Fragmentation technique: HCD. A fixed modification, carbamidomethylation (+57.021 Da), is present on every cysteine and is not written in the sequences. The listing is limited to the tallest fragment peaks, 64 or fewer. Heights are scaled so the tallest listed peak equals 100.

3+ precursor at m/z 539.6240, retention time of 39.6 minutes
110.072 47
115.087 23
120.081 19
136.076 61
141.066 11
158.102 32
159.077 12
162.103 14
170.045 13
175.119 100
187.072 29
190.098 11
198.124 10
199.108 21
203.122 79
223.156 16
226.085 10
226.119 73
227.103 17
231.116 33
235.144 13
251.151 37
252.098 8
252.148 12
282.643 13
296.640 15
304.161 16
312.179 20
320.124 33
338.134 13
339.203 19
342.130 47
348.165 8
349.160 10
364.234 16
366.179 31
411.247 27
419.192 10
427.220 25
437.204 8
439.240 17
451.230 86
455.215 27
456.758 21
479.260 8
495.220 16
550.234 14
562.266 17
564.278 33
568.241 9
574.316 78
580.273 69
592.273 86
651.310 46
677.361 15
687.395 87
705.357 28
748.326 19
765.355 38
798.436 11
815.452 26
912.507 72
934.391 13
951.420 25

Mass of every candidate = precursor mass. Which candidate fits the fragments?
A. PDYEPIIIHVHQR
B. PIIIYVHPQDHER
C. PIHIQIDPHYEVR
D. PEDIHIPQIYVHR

D = PEDIHIPQIYVHR. Series b and y, matched ions: 1 for A, 2 for B, 1 for C and 14 for D.

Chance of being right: 99%
Matched peaks: 110.07 is immonium H, 136.08 is immonium Y, 175.12 is y1, 198.12 is internal PQ-28, 199.11 is a2, 223.16 is internal IH-28, 226.12 is internal PQ, 227.10 is b2, 251.15 is internal IH, 296.64 is b5(2+), 312.18 is y2, 339.20 is internal IPQ, 342.13 is b3, 364.23 is internal IHI, 366.18 is internal DIH, 411.25 is y3, 427.22 is a4, 437.20 is b4-18, 455.22 is b4, 456.76 is y7(2+), 479.26 is internal DIHI, 495.22 is internal EDIH, 564.28 is a5, 574.32 is y4, 592.27 is b5, 677.36 is a6, 687.40 is y5, 705.36 is b6, 815.45 is y6, 912.51 is y7